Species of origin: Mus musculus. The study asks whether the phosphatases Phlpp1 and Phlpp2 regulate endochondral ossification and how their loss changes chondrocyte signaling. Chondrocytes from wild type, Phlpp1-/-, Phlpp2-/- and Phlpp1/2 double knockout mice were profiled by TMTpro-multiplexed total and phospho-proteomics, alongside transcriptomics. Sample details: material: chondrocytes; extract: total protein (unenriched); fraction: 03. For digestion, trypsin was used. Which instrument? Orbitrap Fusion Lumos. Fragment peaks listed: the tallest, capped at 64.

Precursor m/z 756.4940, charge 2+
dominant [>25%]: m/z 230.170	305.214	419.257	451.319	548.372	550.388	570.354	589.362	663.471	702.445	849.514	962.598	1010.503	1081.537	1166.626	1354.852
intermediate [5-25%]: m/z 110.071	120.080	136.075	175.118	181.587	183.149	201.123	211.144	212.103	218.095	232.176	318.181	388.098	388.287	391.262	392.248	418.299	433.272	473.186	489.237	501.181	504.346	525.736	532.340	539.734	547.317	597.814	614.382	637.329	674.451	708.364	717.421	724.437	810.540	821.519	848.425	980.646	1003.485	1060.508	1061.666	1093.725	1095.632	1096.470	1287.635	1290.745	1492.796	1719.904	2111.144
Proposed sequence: (+304.21)-NLGLFIVK(+304.21) (high)
Mods: a TMTpro tag on the N-terminus and a TMTpro tag on K8; Error: +0.1 ppm; Taxon: Mus musculus; Measured neutral mass: 1510.973 Da
Labelled peaks:
| m/z | ion |
|---|---|
| 451.319 | y1 |
| 849.514 | b5 |
| 305.214 | cleaved tag |
| 419.257 | b1 |
| 702.445 | b4 |
| 962.598 | b6 |
| 589.362 | b3 |
| 550.388 | y2 |
| 663.471 | y3 |
| 532.340 | b2 |
| 120.080 | Imm-F |
| 1061.666 | b7 |
| 821.519 | a5 |
| 674.451 | a4 |
| 504.346 | a2 |
| 810.540 | y4 |
| 980.646 | y6 |
| 391.262 | a1 |
| 1093.725 | y7 |
| 318.181 | GLF internal |